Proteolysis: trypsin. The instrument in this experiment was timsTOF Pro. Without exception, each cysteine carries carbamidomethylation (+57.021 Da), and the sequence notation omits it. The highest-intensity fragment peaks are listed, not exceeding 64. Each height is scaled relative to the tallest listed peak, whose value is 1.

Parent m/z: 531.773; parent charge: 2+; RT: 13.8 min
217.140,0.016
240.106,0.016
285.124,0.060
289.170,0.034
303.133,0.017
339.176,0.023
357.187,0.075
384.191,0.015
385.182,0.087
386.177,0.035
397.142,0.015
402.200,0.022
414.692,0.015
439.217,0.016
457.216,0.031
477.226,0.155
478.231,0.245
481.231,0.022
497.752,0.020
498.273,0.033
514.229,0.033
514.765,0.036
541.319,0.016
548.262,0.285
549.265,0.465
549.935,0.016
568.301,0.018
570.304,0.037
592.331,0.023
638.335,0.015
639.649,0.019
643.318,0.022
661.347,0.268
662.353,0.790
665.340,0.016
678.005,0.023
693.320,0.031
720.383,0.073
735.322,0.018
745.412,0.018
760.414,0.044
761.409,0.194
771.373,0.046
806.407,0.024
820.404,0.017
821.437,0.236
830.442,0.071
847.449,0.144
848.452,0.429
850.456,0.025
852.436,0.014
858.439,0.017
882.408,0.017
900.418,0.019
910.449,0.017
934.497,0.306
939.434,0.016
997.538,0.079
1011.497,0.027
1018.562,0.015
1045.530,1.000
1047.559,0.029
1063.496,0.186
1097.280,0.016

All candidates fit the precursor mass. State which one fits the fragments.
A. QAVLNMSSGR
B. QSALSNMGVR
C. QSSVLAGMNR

C, sequence QSSVLAGMNR. Count the b and y ions that match: 0 for A, 1 for B and 7 for C.

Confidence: firm, 99%
Peak assignments:
  477.226 y4
  548.262 y5
  661.347 y6
  760.414 y7
  847.449 y8
  303.133 b3
  402.200 b4
  285.124 b3-H2O
  384.191 b4-H2O